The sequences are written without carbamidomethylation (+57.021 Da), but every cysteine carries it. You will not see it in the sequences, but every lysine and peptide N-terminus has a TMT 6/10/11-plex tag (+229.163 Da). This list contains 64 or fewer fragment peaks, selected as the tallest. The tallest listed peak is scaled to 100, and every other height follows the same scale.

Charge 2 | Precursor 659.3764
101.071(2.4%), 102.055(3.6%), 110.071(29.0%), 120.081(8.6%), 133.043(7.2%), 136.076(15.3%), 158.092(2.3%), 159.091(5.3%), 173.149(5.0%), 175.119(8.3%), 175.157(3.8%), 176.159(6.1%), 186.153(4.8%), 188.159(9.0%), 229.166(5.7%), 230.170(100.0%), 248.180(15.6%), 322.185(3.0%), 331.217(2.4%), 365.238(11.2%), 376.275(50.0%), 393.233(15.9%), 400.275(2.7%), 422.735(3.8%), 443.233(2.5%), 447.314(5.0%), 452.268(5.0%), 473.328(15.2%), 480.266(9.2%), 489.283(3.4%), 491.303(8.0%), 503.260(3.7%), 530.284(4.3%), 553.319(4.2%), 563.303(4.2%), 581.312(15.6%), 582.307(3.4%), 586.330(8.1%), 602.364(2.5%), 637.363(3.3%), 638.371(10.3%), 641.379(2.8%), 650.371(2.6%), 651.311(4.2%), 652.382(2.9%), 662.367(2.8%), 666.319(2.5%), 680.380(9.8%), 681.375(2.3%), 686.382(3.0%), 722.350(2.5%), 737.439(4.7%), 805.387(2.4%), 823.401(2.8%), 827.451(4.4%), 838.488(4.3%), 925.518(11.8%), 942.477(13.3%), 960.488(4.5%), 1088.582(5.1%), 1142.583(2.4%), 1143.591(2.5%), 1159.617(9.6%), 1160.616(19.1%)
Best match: YSTVFDK, very strong, 99%
PTMs: only the fixed ones | Monoisotopic mass: 1316.7382 Da | Precursor mass error: +0.0 ppm | Backbone bonds with an ion: 6 of 6 | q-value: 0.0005 | Source protein: Albumin (ALB, P02769) | Location: 393-399 | Protein's organism: Bos taurus | Measured neutral mass: 1316.738 Da | Order not fixed by the main ion series: none
Assignments: tag ion = 230.170, y_1+ = 376.275, b_1+ = 393.233, b_3+ = 581.312, immonium Y = 136.076, b_6+ = 942.477, y_6+ = 925.518, a_1+ = 365.238, y_3+ = 638.371, b_4+ = 680.380, b_2+ = 480.266, immonium F = 120.081, y_2+ = 491.303, a_2+ = 452.268, y_4+ = 737.439, b_5+ = 827.451, y_5+ = 838.488, a_3+ = 553.319, b_3-H2O+ = 563.303, a_4+ = 652.382, b_4-H2O+ = 662.367, precursor-H2O++ = 650.371

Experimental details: The biological source of the sample is Bos taurus. The sample: strain: Holstein; material: blood plasma. The protein sample was treated with trypsin for digestion. The experiment used Q Exactive Plus as its mass spectrometer.